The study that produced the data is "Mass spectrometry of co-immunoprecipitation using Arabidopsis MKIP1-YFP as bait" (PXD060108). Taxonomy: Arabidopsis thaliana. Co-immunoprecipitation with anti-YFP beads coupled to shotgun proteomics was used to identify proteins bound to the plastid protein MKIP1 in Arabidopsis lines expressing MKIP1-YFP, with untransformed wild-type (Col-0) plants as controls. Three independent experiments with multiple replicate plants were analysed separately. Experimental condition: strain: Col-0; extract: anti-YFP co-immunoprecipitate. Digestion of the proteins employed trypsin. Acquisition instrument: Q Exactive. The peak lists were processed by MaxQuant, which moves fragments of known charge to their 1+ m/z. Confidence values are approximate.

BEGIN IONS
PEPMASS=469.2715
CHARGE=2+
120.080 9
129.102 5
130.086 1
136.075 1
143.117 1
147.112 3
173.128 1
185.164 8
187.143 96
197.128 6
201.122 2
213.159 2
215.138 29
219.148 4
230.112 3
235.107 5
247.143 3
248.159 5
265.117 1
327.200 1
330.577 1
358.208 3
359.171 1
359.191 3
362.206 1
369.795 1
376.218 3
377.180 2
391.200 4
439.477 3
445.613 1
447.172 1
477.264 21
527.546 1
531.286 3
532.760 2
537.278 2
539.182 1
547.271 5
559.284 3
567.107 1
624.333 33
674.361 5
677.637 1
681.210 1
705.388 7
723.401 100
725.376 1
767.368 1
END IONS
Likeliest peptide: TIVFTQTK
ID confidence: confident
Close rivals: nothing close
Error: +0.4 ppm
Share of listed intensity explained: 87%
Bonds covered: 6 of 7
Observed mass: 936.528 Da
Residues the ladder does not order: T1-I2
Peak annotations: 120.080 (Imm-F), 129.102 (y1-18), 130.086 (y1-17), 147.112 (y1), 185.164 (internal-IV-28), 187.143 (a2), 197.128 (b2-18), 213.159 (internal-IV), 215.138 (b2), 219.148 (internal-VF-28), 230.112 (internal-TQ), 247.143 (internal-VF), 248.159 (y2), 358.208 (y3-18), 359.171 (internal-FTQ-18), 359.191 (y3-17), 362.206 (y6(2+)), 376.218 (y3), 377.180 (internal-FTQ), 477.264 (y4), 624.333 (y5), 705.388 (y6-18), 723.401 (y6)